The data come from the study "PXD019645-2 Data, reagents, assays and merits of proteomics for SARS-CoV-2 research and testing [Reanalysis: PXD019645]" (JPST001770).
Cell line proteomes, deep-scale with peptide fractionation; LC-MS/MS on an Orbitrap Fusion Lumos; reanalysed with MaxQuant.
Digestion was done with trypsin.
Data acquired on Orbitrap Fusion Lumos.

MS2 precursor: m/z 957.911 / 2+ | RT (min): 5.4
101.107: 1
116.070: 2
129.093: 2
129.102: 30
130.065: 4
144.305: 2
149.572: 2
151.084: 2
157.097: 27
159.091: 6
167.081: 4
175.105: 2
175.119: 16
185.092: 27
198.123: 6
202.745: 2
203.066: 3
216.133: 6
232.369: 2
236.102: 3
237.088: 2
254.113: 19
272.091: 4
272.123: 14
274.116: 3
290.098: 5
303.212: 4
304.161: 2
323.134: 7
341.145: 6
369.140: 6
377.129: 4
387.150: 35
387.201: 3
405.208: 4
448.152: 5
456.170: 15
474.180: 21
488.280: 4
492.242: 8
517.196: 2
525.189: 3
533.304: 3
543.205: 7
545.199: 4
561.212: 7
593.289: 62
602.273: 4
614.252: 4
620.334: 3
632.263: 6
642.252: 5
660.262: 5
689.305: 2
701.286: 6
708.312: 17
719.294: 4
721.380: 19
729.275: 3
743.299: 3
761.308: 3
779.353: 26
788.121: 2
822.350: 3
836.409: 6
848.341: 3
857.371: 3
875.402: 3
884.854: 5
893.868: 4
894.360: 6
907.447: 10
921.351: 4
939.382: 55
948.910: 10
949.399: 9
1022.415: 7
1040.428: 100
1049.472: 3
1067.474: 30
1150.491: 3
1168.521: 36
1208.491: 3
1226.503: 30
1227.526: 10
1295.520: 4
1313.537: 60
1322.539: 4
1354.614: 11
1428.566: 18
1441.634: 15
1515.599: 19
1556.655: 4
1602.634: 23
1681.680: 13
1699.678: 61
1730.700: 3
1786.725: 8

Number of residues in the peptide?
It contains 17 residues.

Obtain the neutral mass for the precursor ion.
M = (m/z − 1.00728) × 2 = 1913.807 Da.

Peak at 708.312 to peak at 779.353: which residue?
The step is 71.041; alanine (A) has residue mass 71.037 and matches it.

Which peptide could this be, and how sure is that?
1. KSPSSDSWTC(cam)ADTSTER	very strong

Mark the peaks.
175.119 y1 +R
304.161 y2 +E
405.208 y3 +T
492.242 y4 +S
593.289 y5 +T
708.312 y6 +D
779.353 y7 +A
939.382 y8 +C(cam)
1040.428 y9 +T
1226.503 y10 +W
1313.537 y11 +S
1428.566 y12 +D
1515.599 y13 +S
1602.634 y14 +S
1699.678 y15 +P
1786.725 y16 +S
893.868 y16^2
216.133 b2 +KS
602.273 b6
689.305 b7 +S
875.402 b8 +W
1322.539 b12
387.201 y3-18
1022.415 y9-18
1208.491 y10-18
1295.520 y11-18
1681.680 y15-18
884.854 y16-18^2
198.123 b2-18
857.371 b8-18
101.107 a1
948.910 parent-18^2
949.399 parent-17^2
157.097 internal SP-28
167.081 internal SP-18
185.092 internal SP
203.066 internal SD
254.113 internal SPS-18
272.123 internal SPS
274.116 internal SW
290.098 internal SSD
377.129 internal SSDS
387.150 internal PSSD
448.152 internal TC(cam)AD
474.180 internal PSSDS
660.262 internal PSSDSW
159.091 W immonium

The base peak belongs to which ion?
m/z 1040.428 is y9: the last 9 residues (TCADTSTER), charge 1+.

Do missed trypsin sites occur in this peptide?
Count: 1. Location: after K1.